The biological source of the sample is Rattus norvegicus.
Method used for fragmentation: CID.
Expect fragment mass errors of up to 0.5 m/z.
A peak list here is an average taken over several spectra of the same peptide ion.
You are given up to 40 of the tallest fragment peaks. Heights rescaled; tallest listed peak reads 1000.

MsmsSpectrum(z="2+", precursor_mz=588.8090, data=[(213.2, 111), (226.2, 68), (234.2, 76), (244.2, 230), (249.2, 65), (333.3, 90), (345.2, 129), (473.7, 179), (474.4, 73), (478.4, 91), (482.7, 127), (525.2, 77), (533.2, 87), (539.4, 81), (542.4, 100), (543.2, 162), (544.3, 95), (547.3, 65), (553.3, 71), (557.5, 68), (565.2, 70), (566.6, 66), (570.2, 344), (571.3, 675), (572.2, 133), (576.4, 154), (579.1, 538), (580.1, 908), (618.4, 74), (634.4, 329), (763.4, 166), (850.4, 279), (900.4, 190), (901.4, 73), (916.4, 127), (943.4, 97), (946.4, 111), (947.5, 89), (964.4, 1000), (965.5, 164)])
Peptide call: VLNSESDVVSK
Match probability: 99%
Alternative assignments: none found
Modified residues: none
Formula: C49H85N13O20
Share of listed intensity explained: 50%
Backbone bonds with an ion: 8 of 10
Residues the ladder does not order: D7-V8, S10-K11
Matched peaks:
b2 213.2
y2 234.2
y3 333.3
y9++ 482.7
b5-H2O 525.2
y10++ 539.4
b5 543.2
y5 547.3
precursor-H2O++ 580.1
y6 634.4
y7 763.4
y8 850.4
b9 943.4
y9-H2O 946.4
y9 964.4
y9 M+1 965.5